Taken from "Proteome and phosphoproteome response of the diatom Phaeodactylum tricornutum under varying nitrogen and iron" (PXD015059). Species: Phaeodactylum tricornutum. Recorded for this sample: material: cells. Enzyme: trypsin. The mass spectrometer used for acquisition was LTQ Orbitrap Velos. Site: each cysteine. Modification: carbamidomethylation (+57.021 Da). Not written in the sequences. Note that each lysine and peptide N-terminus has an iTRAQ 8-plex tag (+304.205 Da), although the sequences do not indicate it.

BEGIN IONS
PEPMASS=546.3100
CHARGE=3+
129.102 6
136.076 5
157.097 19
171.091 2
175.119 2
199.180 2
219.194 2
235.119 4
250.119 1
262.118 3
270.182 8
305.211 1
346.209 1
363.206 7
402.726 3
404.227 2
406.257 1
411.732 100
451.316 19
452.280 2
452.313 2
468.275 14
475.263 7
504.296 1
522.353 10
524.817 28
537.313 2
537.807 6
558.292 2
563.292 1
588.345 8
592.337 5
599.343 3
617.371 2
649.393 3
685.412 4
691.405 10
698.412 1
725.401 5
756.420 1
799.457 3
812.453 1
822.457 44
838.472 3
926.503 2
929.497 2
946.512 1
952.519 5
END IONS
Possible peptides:
- TWVFNYAK (confident, 99%)
Modified residues: only the fixed ones | Formula: C65[13C]14H117N17[15N]2O18 | Monoisotopic mass: 1635.9234 Da | Precursor mass error: -9.3 ppm | Matched intensity: 19% | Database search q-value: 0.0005 | Protein's organism: Phaeodactylum tricornutum | Observed mass: 1635.908 Da
Annotation: 136.076: immonium Y, 305.211: whole tag, 406.257: b1, 451.316: y1, 522.353: y2, 592.337: b2, 685.412: y3, 691.405: b3, 799.457: y4, 838.472: b4, 929.497: y5-NH3, 952.519: b5